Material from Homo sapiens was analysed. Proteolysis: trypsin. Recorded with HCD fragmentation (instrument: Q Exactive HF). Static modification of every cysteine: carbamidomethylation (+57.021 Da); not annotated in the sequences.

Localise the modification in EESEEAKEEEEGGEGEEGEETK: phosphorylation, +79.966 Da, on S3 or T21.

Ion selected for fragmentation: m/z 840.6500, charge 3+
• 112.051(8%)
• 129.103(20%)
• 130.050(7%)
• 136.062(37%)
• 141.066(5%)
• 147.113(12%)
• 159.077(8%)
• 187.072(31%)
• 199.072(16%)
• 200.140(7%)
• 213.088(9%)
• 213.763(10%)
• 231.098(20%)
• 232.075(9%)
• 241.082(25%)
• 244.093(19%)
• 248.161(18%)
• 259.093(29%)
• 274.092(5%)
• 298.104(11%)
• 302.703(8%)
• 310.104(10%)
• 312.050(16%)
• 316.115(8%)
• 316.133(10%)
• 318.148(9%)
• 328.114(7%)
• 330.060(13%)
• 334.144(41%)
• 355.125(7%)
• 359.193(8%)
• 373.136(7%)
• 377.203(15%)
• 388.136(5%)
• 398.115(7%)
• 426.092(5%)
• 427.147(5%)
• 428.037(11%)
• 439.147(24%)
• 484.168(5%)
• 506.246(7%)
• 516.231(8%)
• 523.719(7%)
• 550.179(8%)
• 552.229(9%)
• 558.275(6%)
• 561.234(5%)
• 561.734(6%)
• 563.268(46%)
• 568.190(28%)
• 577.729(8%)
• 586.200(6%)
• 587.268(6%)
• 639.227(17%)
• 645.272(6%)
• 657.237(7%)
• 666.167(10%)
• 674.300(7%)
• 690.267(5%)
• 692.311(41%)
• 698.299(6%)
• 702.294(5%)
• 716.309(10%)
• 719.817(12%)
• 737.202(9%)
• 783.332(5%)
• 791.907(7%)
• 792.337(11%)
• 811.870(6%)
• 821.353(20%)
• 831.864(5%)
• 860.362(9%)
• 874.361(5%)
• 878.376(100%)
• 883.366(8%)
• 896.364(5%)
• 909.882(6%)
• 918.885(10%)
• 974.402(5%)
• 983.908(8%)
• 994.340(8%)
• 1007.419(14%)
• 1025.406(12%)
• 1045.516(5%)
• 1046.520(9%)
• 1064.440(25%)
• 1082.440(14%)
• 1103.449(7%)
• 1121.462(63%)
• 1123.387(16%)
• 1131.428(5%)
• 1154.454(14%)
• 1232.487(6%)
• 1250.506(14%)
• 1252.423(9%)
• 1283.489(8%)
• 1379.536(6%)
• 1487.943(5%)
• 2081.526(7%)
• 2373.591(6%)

Placement on S3 fits y5 at 563.268, y8 at 878.376 and y11 at 1121.462; placement on T21 does not. The modification is assigned to S3: EES[Phospho]EEAKEEEEGGEGEEGEETK.

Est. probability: 0.99
Assigned peaks: 878.376 is y8 | 1121.462 is y11 | 563.268 is y5 | 692.311 is y6 | 187.072 is internal-EG | 259.093 is b2 | 1064.440 is y10 | 241.082 is b2-18 | 129.103 is y1-18 | 231.098 is a2 | 821.353 is y7 | 244.093 is internal-EGG | 248.161 is y2 | 1123.387 is b9-18 | 377.203 is y3 | 1250.506 is y12 | 1082.440 is y20-98(2+) | 1007.419 is y9 | 147.113 is y1 | 298.104 is internal-EEG-18 | 666.167 is b5-18 | 918.885 is y17(2+) | 860.362 is y8-18 | 552.229 is y11-18(2+) | 737.202 is b6-18 | 1252.423 is b10-18 | 883.366 is y16(2+) | 316.115 is internal-EEG | 516.231 is internal-KEEE | 159.077 is internal-EG-28 | 994.340 is b8-18 | 359.193 is y3-18 | 674.300 is y6-18 | 523.719 is y10-18(2+) | 328.114 is b3-98 | 506.246 is y4 | 1103.449 is y11-18 | 657.237 is b6-98 | 373.136 is internal-EEGG | 200.140 is internal-AK | 1232.487 is y12-18 | 561.734 is y11(2+) 13C | 586.200 is b5-98 | 1379.536 is y13 | 909.882 is y17-18(2+) | 426.092 is b3 | 561.234 is y11(2+) | 388.136 is internal-EEE | 874.361 is y16-18(2+) | 974.402 is y18-18(2+) | 1131.428 is y20(2+)